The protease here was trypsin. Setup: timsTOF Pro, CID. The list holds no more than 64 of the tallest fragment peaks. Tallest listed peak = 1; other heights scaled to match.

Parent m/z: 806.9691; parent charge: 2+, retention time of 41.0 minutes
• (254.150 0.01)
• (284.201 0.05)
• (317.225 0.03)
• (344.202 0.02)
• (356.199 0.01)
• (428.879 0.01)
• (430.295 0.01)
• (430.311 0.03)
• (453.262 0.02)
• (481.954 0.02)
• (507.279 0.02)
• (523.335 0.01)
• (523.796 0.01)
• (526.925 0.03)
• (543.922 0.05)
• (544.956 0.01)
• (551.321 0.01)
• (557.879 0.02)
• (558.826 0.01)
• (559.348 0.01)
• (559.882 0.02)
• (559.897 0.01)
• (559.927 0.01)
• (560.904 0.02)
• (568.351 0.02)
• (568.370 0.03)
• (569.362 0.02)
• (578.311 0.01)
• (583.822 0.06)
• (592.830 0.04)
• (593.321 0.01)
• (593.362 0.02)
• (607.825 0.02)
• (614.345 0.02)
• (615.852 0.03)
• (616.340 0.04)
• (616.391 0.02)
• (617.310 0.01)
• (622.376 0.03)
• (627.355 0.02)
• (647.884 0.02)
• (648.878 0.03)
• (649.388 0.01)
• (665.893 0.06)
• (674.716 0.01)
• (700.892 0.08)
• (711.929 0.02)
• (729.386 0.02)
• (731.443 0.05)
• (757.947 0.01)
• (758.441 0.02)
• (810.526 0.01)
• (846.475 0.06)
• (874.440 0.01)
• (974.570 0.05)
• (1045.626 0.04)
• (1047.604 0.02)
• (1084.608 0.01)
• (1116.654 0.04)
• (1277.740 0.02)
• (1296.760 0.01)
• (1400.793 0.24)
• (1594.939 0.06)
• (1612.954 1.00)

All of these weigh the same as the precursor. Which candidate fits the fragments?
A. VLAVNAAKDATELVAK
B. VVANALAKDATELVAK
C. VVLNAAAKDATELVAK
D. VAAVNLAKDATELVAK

VLAVNAAKDATELVAK, listed as A.

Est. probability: 99%
Assigned peaks:
317.225	y3+
430.295	y4+
559.348	y5+
731.443	y7+
846.475	y8+
974.570	y9+
1116.654	y11+
558.826	y11++
615.852	y12++
1400.793	y14+
700.892	y14++
284.201	b3+
568.351	b6+
648.878	b13++
551.321	b6-NH3+
622.376	b7-NH3+
583.822	b12-NH3++
1612.954	precursor+